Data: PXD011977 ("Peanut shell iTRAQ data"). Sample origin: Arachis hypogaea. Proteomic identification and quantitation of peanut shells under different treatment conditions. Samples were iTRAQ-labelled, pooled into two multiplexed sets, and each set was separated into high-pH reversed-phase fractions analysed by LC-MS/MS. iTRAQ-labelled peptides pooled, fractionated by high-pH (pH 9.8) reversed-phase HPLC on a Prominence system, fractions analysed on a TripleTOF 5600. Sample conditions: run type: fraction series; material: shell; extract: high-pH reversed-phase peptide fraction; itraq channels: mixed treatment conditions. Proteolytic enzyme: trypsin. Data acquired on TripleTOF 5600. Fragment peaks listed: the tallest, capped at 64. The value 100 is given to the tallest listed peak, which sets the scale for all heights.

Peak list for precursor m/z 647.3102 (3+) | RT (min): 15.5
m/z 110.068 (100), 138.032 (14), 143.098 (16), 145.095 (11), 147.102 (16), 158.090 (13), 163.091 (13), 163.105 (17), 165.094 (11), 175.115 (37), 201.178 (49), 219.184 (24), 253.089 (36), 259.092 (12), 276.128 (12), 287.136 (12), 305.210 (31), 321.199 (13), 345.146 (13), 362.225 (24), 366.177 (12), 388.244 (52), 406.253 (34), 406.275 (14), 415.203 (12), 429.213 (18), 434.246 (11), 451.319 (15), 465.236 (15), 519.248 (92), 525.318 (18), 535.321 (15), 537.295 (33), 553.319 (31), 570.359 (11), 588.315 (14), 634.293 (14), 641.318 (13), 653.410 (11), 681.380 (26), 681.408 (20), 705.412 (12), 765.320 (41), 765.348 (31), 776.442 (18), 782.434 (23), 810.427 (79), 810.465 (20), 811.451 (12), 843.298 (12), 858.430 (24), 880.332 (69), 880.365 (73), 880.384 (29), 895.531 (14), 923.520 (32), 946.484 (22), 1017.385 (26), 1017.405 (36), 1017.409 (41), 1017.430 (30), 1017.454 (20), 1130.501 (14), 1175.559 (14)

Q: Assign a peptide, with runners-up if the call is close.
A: (itraq8)-TFQELHDMDSQER
Probability: 0.99

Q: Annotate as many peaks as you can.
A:
158.09 y1-NH3
287.14 y2-NH3
305.21 whole tag
366.18 internal LHD
406.25 b1
519.25 y4
535.32 b2-H2O
553.32 b2
588.32 b7^2
641.32 p-H2O^3
681.38 b3
765.32 y6
782.43 a4
810.43 b4
880.33 y7
923.52 b5
1017.41 y8
1130.50 y9

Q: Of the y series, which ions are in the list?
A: y4, y6, y7, y8 and y9.

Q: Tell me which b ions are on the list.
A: b1, b2, b3, b4, b5 and b7.

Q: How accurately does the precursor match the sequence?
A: The error is +2.0 ppm relative to the theoretical m/z of 647.3089.

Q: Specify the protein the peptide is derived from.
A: J domain-containing protein (Ahy_A03g013632, A0A445DVT5), residues 434 to 446 (other genes whose proteins hold it: 1).